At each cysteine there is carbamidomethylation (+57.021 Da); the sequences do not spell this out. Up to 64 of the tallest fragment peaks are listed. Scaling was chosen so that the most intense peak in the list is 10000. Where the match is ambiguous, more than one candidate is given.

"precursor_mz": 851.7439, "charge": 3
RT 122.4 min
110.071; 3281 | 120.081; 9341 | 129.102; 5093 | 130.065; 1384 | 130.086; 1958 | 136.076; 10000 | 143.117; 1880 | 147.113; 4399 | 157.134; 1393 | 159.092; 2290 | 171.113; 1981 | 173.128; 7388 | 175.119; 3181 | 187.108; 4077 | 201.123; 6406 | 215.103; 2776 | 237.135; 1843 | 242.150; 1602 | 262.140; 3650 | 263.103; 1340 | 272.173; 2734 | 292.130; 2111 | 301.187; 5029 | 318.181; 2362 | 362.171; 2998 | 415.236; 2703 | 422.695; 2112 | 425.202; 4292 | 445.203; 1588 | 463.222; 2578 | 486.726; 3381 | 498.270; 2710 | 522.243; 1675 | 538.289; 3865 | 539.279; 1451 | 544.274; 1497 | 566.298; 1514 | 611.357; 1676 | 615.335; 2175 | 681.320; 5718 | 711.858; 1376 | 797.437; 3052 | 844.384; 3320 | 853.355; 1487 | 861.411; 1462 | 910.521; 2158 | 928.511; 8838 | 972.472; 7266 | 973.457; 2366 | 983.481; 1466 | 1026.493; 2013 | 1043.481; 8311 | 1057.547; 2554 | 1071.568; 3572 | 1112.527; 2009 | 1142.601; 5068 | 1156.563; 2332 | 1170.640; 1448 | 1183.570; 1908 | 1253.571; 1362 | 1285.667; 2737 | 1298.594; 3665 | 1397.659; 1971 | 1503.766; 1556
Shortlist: {"VHTVEDYQAIVDAEW[Dioxidation]NILYDK": 0.85}
Mods: dioxidation on W15
Precursor mass error: +1.1 ppm
Cleavages seen: 15 of 20
Measured neutral mass: 2552.210 Da
Order not shown by the fragments: V1-H2, T3-E5, W15-I17
Marked peaks:
110.071; 3281 = immonium H | 120.081; 9341 = ? | 129.102; 5093 = y1-H2O | 130.065; 1384 = ? | 130.086; 1958 = y1-NH3 | 136.076; 10000 = immonium Y | 143.117; 1880 = ? | 147.113; 4399 = y1 | 157.134; 1393 = ? | 159.092; 2290 = immonium W | 171.113; 1981 = ? | 173.128; 7388 = ? | 175.119; 3181 = ? | 187.108; 4077 = ? | 201.123; 6406 = ? | 215.103; 2776 = ? | 237.135; 1843 = b2 | 242.150; 1602 = ? | 262.140; 3650 = y2 | 263.103; 1340 = ? | 272.173; 2734 = ? | 292.130; 2111 = ? | 301.187; 5029 = ? | 318.181; 2362 = ? | 362.171; 2998 = ? | 415.236; 2703 = ? | 422.695; 2112 = b7 2+ | 425.202; 4292 = y3 | 445.203; 1588 = ? | 463.222; 2578 = ? | 486.726; 3381 = b8 2+ | 498.270; 2710 = ? | 522.243; 1675 = b9 2+ | 538.289; 3865 = y4 | 539.279; 1451 = ? | 544.274; 1497 = ? | 566.298; 1514 = b5 | 611.357; 1676 = ? | 615.335; 2175 = ? | 681.320; 5718 = b6 | 711.858; 1376 = ? | 797.437; 3052 = ? | 844.384; 3320 = b7 | 853.355; 1487 = ? | 861.411; 1462 = ? | 910.521; 2158 = ? | 928.511; 8838 = ? | 972.472; 7266 = ? | 973.457; 2366 = ? | 983.481; 1466 = y7 | 1026.493; 2013 = ? | 1043.481; 8311 = b9 | 1057.547; 2554 = ? | 1071.568; 3572 = ? | 1112.527; 2009 = y8 | 1142.601; 5068 = ? | 1156.563; 2332 = b10 | 1170.640; 1448 = ? | 1183.570; 1908 = y9 | 1253.571; 1362 = ? | 1285.667; 2737 = ? | 1298.594; 3665 = y10 | 1397.659; 1971 = y11 | 1503.766; 1556 = ?

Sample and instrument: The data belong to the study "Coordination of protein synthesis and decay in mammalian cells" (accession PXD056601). Organism of origin: Mus musculus. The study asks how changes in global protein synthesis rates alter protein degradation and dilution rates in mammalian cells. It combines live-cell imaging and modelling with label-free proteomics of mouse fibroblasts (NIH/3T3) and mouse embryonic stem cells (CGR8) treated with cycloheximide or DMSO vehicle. Proteins were subjected to digestion with trypsin. Measured on Orbitrap Exploris 480 (HCD).